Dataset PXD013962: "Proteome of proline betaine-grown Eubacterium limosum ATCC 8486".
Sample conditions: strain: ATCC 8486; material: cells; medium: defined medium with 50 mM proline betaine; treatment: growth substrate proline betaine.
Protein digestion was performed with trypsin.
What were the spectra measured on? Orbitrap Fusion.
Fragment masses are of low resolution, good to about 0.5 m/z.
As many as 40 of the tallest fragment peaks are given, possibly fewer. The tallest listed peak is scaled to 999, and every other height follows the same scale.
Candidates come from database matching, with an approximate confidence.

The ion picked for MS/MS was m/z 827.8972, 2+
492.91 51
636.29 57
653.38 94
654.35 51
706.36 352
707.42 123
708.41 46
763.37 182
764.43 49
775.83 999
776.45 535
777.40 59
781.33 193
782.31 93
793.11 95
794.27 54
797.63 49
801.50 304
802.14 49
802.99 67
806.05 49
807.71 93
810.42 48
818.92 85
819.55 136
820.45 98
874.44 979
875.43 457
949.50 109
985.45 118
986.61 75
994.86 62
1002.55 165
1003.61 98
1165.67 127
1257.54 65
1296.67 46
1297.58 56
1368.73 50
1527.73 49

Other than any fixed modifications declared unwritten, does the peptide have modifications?
No, nothing to report.

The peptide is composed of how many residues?
Residue count: 14.

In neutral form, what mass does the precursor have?
Evaluating 2 × (m/z − 1.00728) gives 1653.780 Da.

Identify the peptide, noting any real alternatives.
{"KTEMYQPAPGFTER": "99%"}

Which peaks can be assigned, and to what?
492.91 → y9-H2O 2+
636.29 → b5-NH3
653.38 → b5
654.35 → b5 iso1
706.36 → y6
707.42 → y6 iso1
763.37 → b6-H2O
781.33 → b6
782.31 → b6 iso1
818.92 → precursor-H2O 2+
874.44 → y8
875.43 → y8 iso1
949.50 → b8
985.45 → y9-NH3
986.61 → y9-NH3 iso1
1002.55 → y9
1003.61 → y9 iso1
1165.67 → y10
1296.67 → y11

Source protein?
Carbohydrate kinase (B2M23_20665, A0AAC9QXZ4), residues 33 to 46.